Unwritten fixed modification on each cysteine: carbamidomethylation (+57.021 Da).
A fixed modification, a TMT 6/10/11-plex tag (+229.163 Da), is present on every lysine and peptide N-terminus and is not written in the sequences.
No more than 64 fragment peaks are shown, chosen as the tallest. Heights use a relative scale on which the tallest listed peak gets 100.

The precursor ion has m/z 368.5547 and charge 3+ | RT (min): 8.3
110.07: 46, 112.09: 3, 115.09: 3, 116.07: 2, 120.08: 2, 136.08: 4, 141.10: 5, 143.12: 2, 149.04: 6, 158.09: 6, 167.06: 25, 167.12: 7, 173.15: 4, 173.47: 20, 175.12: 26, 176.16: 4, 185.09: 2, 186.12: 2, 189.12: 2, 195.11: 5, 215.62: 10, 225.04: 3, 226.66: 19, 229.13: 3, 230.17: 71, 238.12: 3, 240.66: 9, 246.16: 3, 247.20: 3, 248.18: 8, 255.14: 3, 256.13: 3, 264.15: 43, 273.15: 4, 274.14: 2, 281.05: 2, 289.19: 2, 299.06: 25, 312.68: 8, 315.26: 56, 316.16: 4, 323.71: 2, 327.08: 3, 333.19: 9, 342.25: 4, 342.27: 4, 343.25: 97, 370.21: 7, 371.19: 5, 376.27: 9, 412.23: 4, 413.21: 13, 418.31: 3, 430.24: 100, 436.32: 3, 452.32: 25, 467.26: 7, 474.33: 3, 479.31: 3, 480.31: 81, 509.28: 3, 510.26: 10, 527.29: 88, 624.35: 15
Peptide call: IHPPPSAR
ID confidence: very strong, 99%
Other candidates: -
Mass error: -2.5 ppm; Intensity explained: 79%; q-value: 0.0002; Source protein: J domain-containing protein (CTHT_0070140, G0SHI5); Taxon: Chaetomium thermophilum; Residues the ladder does not order: none
Matched peaks: Imm-H 110.07, Imm-R-NH3 112.09, y1-NH3 158.09, int PP-CO 167.12, y1 175.12, int PS 185.09, int PP 195.11, y4++ 215.62, y2-NH3 229.13, whole tag 230.17, int PSA-H2O 238.12, b2++ 240.66, y2 246.16, y5-H2O++ 255.14, int PSA 256.13, y5++ 264.15, b3++ 289.19, y6++ 312.68, a1 315.26, y3-NH3 316.16, y3 333.19, b1 343.25, y4-H2O 412.23, y4-NH3 413.21, y4 430.24, a2 452.32, b2 480.31, y5-H2O 509.28, y5-NH3 510.26, y5 527.29, y6 624.35

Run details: The biological source of the sample is Thermochaetoides thermophila. The protease used was trypsin. Spectra were recorded on Q Exactive Plus using HCD fragmentation.